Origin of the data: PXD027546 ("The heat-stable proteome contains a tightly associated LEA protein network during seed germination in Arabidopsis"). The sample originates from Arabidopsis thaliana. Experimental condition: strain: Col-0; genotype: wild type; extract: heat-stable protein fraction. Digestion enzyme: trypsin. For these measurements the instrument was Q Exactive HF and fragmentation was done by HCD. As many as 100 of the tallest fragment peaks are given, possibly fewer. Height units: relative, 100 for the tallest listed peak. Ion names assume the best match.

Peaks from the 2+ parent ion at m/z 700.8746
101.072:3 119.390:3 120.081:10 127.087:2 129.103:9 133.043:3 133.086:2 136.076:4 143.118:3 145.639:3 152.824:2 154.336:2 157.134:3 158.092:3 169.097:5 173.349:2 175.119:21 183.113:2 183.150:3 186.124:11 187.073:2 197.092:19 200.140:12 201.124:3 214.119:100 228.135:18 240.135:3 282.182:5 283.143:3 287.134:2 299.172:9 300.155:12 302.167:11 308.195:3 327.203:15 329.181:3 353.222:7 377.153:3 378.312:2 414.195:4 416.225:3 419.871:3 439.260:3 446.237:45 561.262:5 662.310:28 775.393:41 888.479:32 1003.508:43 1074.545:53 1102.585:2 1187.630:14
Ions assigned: 158.092 = y1-NH3; 175.119 = y1; 186.124 = a2; 187.073 = int AD; 197.092 = b2-NH3; 200.140 = int NI-CO; 214.119 = b2; 228.135 = int NI; 287.134 = y2-NH3; 299.172 = int NIA; 300.155 = int IAD; 327.203 = b3; 446.237 = y4; 561.262 = y5; 662.310 = y6; 775.393 = y7; 888.479 = y8; 1003.508 = y9; 1074.545 = y10; 1187.630 = y11
Call: VNIADILTDAAER
Confidence in the match: 99%
PTMs: none | Formula: C59H101N17O22 | Explained intensity: 80% | Bond coverage: 9 of 12 | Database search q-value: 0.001 | Protein: Late embryogenesis abundant protein 3 (At1g03120, Q9SA57) | Observed mass: 1399.735 Da